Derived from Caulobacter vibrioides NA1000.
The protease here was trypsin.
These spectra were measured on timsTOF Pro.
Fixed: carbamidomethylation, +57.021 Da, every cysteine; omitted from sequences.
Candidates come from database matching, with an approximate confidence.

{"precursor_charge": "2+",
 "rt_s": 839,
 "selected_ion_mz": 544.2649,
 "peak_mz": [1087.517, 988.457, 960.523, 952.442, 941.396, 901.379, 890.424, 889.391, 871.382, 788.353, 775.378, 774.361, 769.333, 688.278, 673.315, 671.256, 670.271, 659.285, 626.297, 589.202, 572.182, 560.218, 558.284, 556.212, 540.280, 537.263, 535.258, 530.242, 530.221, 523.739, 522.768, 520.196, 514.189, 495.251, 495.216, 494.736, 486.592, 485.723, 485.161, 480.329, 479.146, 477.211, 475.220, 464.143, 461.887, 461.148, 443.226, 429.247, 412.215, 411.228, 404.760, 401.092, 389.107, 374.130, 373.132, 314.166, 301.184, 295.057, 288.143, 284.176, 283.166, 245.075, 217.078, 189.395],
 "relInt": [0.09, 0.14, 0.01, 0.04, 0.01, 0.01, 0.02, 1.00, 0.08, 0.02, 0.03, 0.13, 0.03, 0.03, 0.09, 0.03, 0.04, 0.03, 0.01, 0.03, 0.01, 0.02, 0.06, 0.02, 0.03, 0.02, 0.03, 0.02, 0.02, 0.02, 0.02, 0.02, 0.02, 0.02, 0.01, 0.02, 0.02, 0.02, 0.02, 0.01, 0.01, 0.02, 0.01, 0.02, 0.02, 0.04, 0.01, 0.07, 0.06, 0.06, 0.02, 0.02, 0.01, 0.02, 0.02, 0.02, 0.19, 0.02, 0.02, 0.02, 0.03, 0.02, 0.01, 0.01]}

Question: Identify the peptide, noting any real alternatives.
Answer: {"VVDTDEQPGK": "99%"}

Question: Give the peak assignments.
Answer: 301.184 y3 | 429.247 y4 | 558.284 y5 | 673.315 y6 | 774.361 y7 | 889.391 y8 | 988.457 y9 | 494.736 y9 2+ | 314.166 b3 | 530.242 b5 | 659.285 b6 | 412.215 y4-NH3 | 540.280 y5-H2O | 871.382 y8-H2O | 485.723 y9-H2O 2+ | 769.333 b7-H2O | 535.258 parent-H2O 2+ | 1087.517 parent | 245.075 DE internal | 373.132 DEQ internal | 461.148 DTDE internal

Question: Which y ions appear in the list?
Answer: y3, y4, y5, y6, y7, y8 and y9.

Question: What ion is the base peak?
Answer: At m/z 889.391: y8, corresponding to the last 8 residues (DTDEQPGK), charge 1+.